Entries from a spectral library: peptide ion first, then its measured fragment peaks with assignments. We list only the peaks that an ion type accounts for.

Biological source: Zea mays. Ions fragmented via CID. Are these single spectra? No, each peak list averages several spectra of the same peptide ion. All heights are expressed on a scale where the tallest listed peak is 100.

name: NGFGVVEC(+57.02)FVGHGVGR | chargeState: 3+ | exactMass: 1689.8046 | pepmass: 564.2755
peak_mz=1117.502 intensity=18 ann=y10, peak_mz=988.464 intensity=28 ann=y9, peak_mz=971.438 intensity=16 ann=y9-NH3, peak_mz=828.430 intensity=34 ann=y8, peak_mz=760.365 intensity=27 ann=y14++
peak_mz=686.833 intensity=100 ann=y13++, peak_mz=681.370 intensity=15 ann=y7, peak_mz=658.324 intensity=22 ann=y12++, peak_mz=608.789 intensity=25 ann=y11++, peak_mz=582.302 intensity=67 ann=y6
peak_mz=559.258 intensity=64 ann=y10++, peak_mz=558.255 intensity=17 ann=precursor-H2O+++, peak_mz=525.288 intensity=15 ann=y5, peak_mz=494.734 intensity=25 ann=y9++, peak_mz=414.715 intensity=14 ann=y8++
peak_mz=403.223 intensity=15 ann=internal FGVV, peak_mz=376.159 intensity=23 ann=b4, peak_mz=319.130 intensity=30 ann=b3
Match confidence: 99%